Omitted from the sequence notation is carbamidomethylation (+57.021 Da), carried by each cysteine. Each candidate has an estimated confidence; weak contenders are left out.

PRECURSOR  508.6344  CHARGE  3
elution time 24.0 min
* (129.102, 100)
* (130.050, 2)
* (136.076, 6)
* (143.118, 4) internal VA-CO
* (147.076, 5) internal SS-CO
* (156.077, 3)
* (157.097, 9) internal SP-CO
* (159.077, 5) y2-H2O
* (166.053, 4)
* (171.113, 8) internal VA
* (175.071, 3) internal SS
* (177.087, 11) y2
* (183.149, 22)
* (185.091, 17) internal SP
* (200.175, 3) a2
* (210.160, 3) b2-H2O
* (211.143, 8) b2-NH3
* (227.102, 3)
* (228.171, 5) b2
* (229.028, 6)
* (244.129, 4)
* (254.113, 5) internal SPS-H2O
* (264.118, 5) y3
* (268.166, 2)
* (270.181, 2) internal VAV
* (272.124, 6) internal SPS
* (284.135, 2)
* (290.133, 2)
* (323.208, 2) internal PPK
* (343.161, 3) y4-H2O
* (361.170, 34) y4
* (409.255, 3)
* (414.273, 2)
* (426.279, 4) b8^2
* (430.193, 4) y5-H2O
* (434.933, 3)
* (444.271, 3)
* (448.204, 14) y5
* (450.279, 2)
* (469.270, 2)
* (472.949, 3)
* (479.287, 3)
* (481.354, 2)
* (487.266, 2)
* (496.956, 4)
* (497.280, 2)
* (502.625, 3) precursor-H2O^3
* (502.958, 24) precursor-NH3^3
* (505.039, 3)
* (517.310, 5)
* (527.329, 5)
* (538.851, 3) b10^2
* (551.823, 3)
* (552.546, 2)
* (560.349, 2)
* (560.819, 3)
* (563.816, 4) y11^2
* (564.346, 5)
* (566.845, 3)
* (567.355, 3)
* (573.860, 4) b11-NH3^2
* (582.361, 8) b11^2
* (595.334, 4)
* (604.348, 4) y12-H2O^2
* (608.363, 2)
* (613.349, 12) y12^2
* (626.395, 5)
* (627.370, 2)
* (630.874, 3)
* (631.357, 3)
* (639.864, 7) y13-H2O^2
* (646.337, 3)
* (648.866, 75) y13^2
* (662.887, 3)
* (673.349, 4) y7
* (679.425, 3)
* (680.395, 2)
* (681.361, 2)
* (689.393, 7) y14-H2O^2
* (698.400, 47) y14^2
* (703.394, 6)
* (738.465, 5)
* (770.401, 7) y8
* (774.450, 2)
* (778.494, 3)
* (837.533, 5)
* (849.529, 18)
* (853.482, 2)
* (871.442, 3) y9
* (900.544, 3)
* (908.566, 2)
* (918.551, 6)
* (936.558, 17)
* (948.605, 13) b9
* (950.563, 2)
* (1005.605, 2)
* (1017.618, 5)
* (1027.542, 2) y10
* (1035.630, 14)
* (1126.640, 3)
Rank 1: KVAVVRTPPKSPSSA
ID confidence: confident, 99%
Mods: none
Molecular formula: C67H118N20O20
Error: -1.2 ppm
Share of listed intensity explained: 53%
Bond coverage: 13 of 14
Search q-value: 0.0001
From protein: Microtubule-associated protein tau (MAPT, P10636)
Taxon: Homo sapiens
Residues whose order the peaks leave open: S14-A15

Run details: Sample organism: Homo sapiens. Sample details: material: frontal cortex; clinical group: Alzheimer's disease. The digesting enzyme was Lys-N. Spectra were acquired by HCD fragmentation; the instrument was Orbitrap Eclipse.